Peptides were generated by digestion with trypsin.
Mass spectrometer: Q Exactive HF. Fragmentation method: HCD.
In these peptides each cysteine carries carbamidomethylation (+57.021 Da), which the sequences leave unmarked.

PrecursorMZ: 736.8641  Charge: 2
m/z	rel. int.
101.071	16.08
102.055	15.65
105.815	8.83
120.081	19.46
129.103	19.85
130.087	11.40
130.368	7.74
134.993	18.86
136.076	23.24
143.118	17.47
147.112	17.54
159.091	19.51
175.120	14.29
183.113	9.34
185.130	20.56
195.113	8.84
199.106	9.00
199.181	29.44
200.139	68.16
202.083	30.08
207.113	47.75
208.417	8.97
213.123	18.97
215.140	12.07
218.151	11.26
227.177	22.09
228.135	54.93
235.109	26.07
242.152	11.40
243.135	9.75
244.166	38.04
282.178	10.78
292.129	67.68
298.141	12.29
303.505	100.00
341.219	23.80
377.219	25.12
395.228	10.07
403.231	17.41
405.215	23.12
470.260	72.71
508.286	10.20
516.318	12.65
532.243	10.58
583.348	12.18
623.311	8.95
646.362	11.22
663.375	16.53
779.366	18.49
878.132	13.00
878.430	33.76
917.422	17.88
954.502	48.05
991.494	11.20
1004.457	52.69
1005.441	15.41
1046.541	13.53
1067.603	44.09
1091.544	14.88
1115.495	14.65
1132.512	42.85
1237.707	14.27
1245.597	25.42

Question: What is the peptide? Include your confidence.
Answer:
#1 NLLQSYMDYLGR	firm

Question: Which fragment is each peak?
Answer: 200.139 = a2 | 228.135 = b2 | 1004.457 = y8 | 1132.512 = y9 | 1245.597 = y10 | 341.219 = b3 | 136.076 = imm(Y) | 917.422 = y7 | 101.071 = imm(Q) | 1115.495 = y9-NH3 | 175.120 = y1 | 508.286 = y4 | 623.311 = y5
Probably co-isolated: LGEHNIDVLEGNEQFINAAK, charge 3, m/z 737.71; its peaks: 147.112 = y1 | 218.151 = y2 | 403.231 = y4 | 516.318 = y5 | 779.366 = b7 | 1091.544 = y10